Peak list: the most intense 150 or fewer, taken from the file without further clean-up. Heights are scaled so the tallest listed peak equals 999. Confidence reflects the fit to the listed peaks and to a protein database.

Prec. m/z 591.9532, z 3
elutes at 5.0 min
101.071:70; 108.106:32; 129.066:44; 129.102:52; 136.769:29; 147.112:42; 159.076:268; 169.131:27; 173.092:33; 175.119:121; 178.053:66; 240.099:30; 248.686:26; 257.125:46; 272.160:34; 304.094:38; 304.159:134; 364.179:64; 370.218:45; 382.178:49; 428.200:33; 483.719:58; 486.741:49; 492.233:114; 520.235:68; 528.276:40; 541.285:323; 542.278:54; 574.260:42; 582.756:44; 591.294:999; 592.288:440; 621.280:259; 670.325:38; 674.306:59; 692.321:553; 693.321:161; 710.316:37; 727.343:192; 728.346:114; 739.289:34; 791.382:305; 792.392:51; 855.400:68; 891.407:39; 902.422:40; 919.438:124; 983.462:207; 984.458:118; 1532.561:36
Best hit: RVNNGE[+57.0215]QQVATSEER (likely)
Fragment assignments: 692.321 y6, 541.285 b5, 791.382 y7, 621.280 y5, 983.462 b8, 727.343 b6, 693.321 y6 M+1, 304.159 y2, 919.438 y8, 175.119 y1, 984.458 b8 M+1, 492.233 b8++, 728.346 b6 M+1, 101.071 immonium Q, 520.235 y4, 855.400 b7, 364.179 b6++, 674.306 y6-H2O, 483.719 b8-NH3++, 792.392 y7 M+1, 257.125 int. QQ, 370.218 b3, 902.422 y8-NH3, 710.316 b6-NH3, 272.160 int. VAT, 173.092 int. AT, 428.200 b7++

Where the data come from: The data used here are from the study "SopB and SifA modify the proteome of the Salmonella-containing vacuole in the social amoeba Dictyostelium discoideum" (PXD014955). Species in the dataset: Dictyostelium discoideum and Salmonella enterica subsp. enterica serovar Typhimurium str. 14028S. Conditions of this sample: fraction: gel slice 7. Cleavage enzyme: trypsin. The mass spectrometer used was Q Exactive, with HCD as the fragmentation method.